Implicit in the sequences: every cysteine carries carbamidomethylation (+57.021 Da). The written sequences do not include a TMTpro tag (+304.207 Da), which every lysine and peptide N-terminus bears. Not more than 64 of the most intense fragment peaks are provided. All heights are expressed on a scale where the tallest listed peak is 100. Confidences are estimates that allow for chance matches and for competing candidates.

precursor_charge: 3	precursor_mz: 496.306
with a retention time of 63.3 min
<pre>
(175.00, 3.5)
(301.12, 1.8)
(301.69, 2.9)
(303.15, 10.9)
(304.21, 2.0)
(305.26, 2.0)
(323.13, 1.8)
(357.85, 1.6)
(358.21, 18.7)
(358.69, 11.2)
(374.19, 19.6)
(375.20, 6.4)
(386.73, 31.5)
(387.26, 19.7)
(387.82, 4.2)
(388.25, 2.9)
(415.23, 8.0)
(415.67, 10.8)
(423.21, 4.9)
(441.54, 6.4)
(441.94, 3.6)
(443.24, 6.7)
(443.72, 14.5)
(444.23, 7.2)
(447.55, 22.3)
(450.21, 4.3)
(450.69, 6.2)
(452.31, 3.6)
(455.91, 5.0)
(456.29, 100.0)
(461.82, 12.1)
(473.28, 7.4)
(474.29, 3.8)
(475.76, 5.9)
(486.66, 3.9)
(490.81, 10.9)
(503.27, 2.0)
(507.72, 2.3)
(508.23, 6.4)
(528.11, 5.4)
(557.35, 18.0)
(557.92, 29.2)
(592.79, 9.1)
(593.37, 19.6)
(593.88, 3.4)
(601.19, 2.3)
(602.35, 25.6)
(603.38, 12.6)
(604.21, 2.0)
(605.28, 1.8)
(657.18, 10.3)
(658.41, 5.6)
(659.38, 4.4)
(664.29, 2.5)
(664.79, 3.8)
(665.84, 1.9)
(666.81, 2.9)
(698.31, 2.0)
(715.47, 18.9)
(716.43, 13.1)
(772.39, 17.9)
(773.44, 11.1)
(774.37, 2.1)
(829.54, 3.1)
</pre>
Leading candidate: VVVLGGGQVAQR [0.80]; or VVVIGGGQVAQR [0.20]
Precursor neutral mass: 1485.896 Da
Peaks accounted for for the first candidate:
175.00 y1
303.15 y2
358.21 y7²⁺
374.19 y3
375.20 y3 iso1
386.73 y8²⁺
415.67 b6²⁺
443.24 y9²⁺
456.29 y4-NH3
473.28 y4
503.27 b2
557.35 b9²⁺
592.79 b10²⁺
602.35 b3
603.38 b3 iso1
657.18 b11²⁺
715.47 b4
772.39 y8
773.44 y8 iso1
829.54 b6

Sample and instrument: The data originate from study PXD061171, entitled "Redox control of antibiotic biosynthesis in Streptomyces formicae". Sample origin: Streptomyces formicae. The sample: material: whole-cell biomass; medium: SFM agar; time: 5 days growth. The protease used was trypsin. Instrument: Orbitrap Eclipse; fragmentation: CID. MS2 resolution: low (0.5 m/z tolerance).